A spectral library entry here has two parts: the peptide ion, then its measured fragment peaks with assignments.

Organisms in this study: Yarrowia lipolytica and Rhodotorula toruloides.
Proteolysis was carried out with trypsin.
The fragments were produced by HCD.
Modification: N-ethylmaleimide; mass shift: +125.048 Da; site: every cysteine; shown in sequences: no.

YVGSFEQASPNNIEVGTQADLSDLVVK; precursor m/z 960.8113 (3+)
MZ:120.080, intensity:0.07, label:immonium F
MZ:130.085, intensity:0.08, label:y1-NH3
MZ:136.075, intensity:0.12, label:immonium Y
MZ:147.112, intensity:0.22, label:y1
MZ:178.325, intensity:0.13
MZ:212.102, intensity:0.12, label:int PN
MZ:235.143, intensity:0.32, label:a2
MZ:246.180, intensity:0.23, label:y2
MZ:263.137, intensity:0.16, label:b2
MZ:269.125, intensity:0.08
MZ:326.145, intensity:0.19, label:int PNN
MZ:345.249, intensity:0.11, label:y3
MZ:407.189, intensity:0.07, label:b4
MZ:413.175, intensity:0.07, label:int SPNN
MZ:421.168, intensity:0.07, label:int GSFE
MZ:439.230, intensity:0.15, label:int PNNI
MZ:458.334, intensity:0.18, label:y4
MZ:526.262, intensity:0.15
MZ:535.299, intensity:0.11, label:y10-H2O 2+
MZ:568.271, intensity:0.22, label:int PNNIE
MZ:573.359, intensity:0.13, label:y5
MZ:614.330, intensity:0.11, label:y12-H2O 2+
MZ:620.270, intensity:0.07
MZ:647.790, intensity:0.28
MZ:655.303, intensity:0.09, label:a6
MZ:660.391, intensity:0.25, label:y6
MZ:667.341, intensity:0.14, label:int PNNIEV
MZ:683.304, intensity:0.12, label:b6
MZ:704.330, intensity:0.29
MZ:714.359, intensity:0.07
MZ:754.369, intensity:0.10
MZ:760.336, intensity:0.07
MZ:768.853, intensity:0.07
MZ:773.477, intensity:0.21, label:y7
MZ:811.362, intensity:0.17, label:b7
MZ:854.394, intensity:0.11
MZ:864.388, intensity:0.09, label:b8-H2O
MZ:882.397, intensity:0.22, label:b8
MZ:888.501, intensity:0.42, label:y8
MZ:946.486, intensity:0.07
MZ:947.496, intensity:0.14, label:y18-H2O 2+
MZ:951.417, intensity:0.26, label:b9-H2O
MZ:955.139, intensity:0.08, label:prec-NH3 3+
MZ:956.505, intensity:0.09, label:y18 2+
MZ:969.430, intensity:0.40, label:b9
MZ:982.481, intensity:0.08
MZ:991.506, intensity:0.10, label:y19-NH3 2+
MZ:1070.574, intensity:0.08, label:y10-NH3
MZ:1087.597, intensity:0.31, label:y10
MZ:1180.523, intensity:0.13, label:b11
MZ:1188.645, intensity:0.23, label:y11
MZ:1227.652, intensity:0.20, label:y12-H2O
MZ:1245.666, intensity:1.00, label:y12
MZ:1277.550, intensity:0.09, label:b12-NH3
MZ:1294.570, intensity:0.30, label:b12
MZ:1326.727, intensity:0.15, label:y13-H2O
MZ:1327.692, intensity:0.09, label:y13-NH3
MZ:1344.737, intensity:0.36, label:y13
MZ:1407.647, intensity:0.19, label:b13
MZ:1455.767, intensity:0.17, label:y14-H2O
MZ:1473.771, intensity:0.40, label:y14
MZ:1519.684, intensity:0.07, label:b14-NH3
MZ:1536.703, intensity:0.13, label:b14
MZ:1636.773, intensity:0.07
Est. probability: 0.99

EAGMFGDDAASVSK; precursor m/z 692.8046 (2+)
MZ:113.070, intensity:0.07
MZ:120.080, intensity:0.39, label:immonium F
MZ:129.102, intensity:0.06, label:y1-H2O
MZ:130.086, intensity:0.06, label:y1-NH3
MZ:136.075, intensity:0.39
MZ:147.112, intensity:0.11, label:y1
MZ:148.219, intensity:0.27
MZ:148.239, intensity:0.06
MZ:155.081, intensity:0.07
MZ:173.091, intensity:0.15, label:a2
MZ:178.318, intensity:0.09
MZ:183.075, intensity:0.20, label:b2-H2O
MZ:189.069, intensity:0.05
MZ:200.138, intensity:0.06
MZ:201.086, intensity:0.05, label:b2
MZ:212.101, intensity:0.13
MZ:226.081, intensity:0.05
MZ:234.143, intensity:0.16, label:y2
MZ:244.092, intensity:0.07
MZ:246.181, intensity:0.06
MZ:258.107, intensity:0.26, label:b3
MZ:260.105, intensity:0.21, label:int AGM
MZ:283.143, intensity:0.69
MZ:285.132, intensity:0.06
MZ:295.139, intensity:0.53
MZ:311.138, intensity:0.24
MZ:313.148, intensity:0.10
MZ:316.149, intensity:0.05
MZ:333.214, intensity:0.07, label:y3
MZ:361.150, intensity:0.07, label:a4
MZ:371.138, intensity:0.20, label:b4-H2O
MZ:389.148, intensity:0.09, label:b4
MZ:420.244, intensity:0.15, label:y4
MZ:446.489, intensity:0.05
MZ:498.733, intensity:0.09, label:y10 2+
MZ:513.198, intensity:0.06
MZ:560.305, intensity:0.09
MZ:562.312, intensity:0.07, label:y6
MZ:585.794, intensity:0.06
MZ:587.798, intensity:0.08
MZ:608.271, intensity:0.05
MZ:618.811, intensity:0.07
MZ:626.273, intensity:0.05
MZ:636.328, intensity:0.10
MZ:636.922, intensity:0.06
MZ:661.285, intensity:0.11
MZ:677.341, intensity:0.09, label:y7
MZ:683.824, intensity:0.13
MZ:688.362, intensity:0.40
MZ:759.396, intensity:0.50
MZ:792.372, intensity:0.14, label:y8
MZ:849.392, intensity:1.00, label:y9
MZ:864.414, intensity:0.09
MZ:872.482, intensity:0.13
MZ:922.438, intensity:0.05
MZ:987.507, intensity:0.20
MZ:996.460, intensity:0.99, label:y10
MZ:1027.478, intensity:0.18
MZ:1074.537, intensity:0.88
MZ:1101.557, intensity:0.08
MZ:1126.545, intensity:0.13
MZ:1174.555, intensity:0.06
MZ:1184.523, intensity:0.29, label:y12
MZ:1237.596, intensity:0.06
Est. probability: 0.99

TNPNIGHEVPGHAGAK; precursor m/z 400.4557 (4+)
MZ:110.071, intensity:0.23, label:immonium H
MZ:113.034, intensity:0.09
MZ:129.065, intensity:0.26, label:int AG
MZ:129.102, intensity:0.08, label:y1-H2O
MZ:130.086, intensity:0.05, label:y1-NH3
MZ:147.112, intensity:0.07, label:y1
MZ:171.076, intensity:0.12
MZ:181.060, intensity:0.06
MZ:183.112, intensity:0.03
MZ:188.102, intensity:0.06, label:a2
MZ:195.087, intensity:0.06, label:int GH
MZ:198.087, intensity:0.04, label:b2-H2O
MZ:199.071, intensity:0.08, label:b2-NH3
MZ:200.139, intensity:0.06, label:y2-H2O
MZ:201.123, intensity:0.04, label:y2-NH3
MZ:212.102, intensity:0.16, label:int NP
MZ:216.097, intensity:0.22, label:b2
MZ:242.137, intensity:0.07, label:y5 2+
MZ:246.139, intensity:0.07, label:y8 3+
MZ:260.137, intensity:0.16
MZ:275.171, intensity:0.08, label:y3
MZ:286.134, intensity:0.03
MZ:292.140, intensity:0.06, label:int PGH
MZ:300.132, intensity:0.03
MZ:310.661, intensity:0.13, label:y7-NH3 2+
MZ:319.174, intensity:0.48, label:y7 2+
MZ:324.130, intensity:0.09, label:int GHE
MZ:324.658, intensity:0.47
MZ:329.156, intensity:0.04
MZ:346.208, intensity:0.18, label:y4
MZ:346.683, intensity:0.07, label:y14 4+
MZ:353.849, intensity:0.06, label:y11 3+
MZ:360.195, intensity:0.13, label:y8-NH3 2+
MZ:363.177, intensity:0.08, label:int PGHA
MZ:364.653, intensity:0.06
MZ:366.681, intensity:0.21
MZ:374.192, intensity:0.09
MZ:382.207, intensity:0.04, label:int PNIG
MZ:420.198, intensity:0.05, label:int PGHAG
MZ:423.198, intensity:0.05, label:b8-H2O 2+
MZ:437.214, intensity:0.04, label:int IGHE
MZ:461.908, intensity:0.12, label:y14 3+
MZ:474.568, intensity:0.05
MZ:483.267, intensity:0.09, label:y5
MZ:491.238, intensity:0.13, label:int PGHAGA
MZ:501.758, intensity:0.09, label:y10 2+
MZ:509.246, intensity:0.07
MZ:519.266, intensity:0.18, label:int PNIGH
MZ:530.269, intensity:0.11
MZ:535.260, intensity:0.05
MZ:536.281, intensity:0.04
MZ:540.287, intensity:0.14
MZ:551.256, intensity:0.05
MZ:586.811, intensity:0.07, label:y12 2+
MZ:619.326, intensity:0.11
MZ:620.312, intensity:0.04, label:y7-NH3
MZ:635.321, intensity:0.04, label:y13-NH3 2+
MZ:637.340, intensity:1.00, label:y7
MZ:643.832, intensity:0.14, label:y13 2+
MZ:648.308, intensity:0.24, label:int PNIGHE
MZ:650.324, intensity:0.05
MZ:736.408, intensity:0.11, label:y8
MZ:747.376, intensity:0.08
MZ:865.449, intensity:0.10, label:y9
Est. probability: 0.99